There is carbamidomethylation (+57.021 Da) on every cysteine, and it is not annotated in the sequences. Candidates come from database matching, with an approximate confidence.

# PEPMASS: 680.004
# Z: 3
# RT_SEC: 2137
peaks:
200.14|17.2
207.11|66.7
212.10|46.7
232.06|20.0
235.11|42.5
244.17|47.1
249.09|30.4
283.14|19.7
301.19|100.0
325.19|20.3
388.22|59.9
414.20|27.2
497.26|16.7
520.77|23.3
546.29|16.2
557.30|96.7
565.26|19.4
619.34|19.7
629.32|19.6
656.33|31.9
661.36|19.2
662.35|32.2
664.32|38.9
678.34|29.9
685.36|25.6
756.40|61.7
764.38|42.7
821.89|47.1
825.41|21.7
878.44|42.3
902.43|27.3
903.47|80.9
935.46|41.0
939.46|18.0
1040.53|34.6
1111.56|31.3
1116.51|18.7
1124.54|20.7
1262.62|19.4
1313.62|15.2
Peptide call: APNLDSISEAHFAQPSTPR
ID confidence: secure
Formula: C88H136N26O30; Backbone bonds with an ion: 12 of 18; Residues whose order the peaks leave open: S6-I7, S8-E9, P15-R19
Fragment assignments:
557.30  y5
903.47  y8
756.40  y7
821.89  y15++
212.10  PN internal
764.38  y14++
878.44  y16++
935.46  y17++
664.32  y12++
1040.53  y9
656.33  y18+++
1111.56  y10
414.20  QPST internal
685.36  y6
520.77  y9++
325.19  PNL internal
283.14  b3

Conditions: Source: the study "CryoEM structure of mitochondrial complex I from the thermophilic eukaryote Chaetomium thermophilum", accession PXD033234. The analysed material came from Thermochaetoides thermophila. Experimental condition: material: purified mitochondrial complex I. Protein cleavage by trypsin. Instrument: Orbitrap Fusion Lumos, HCD.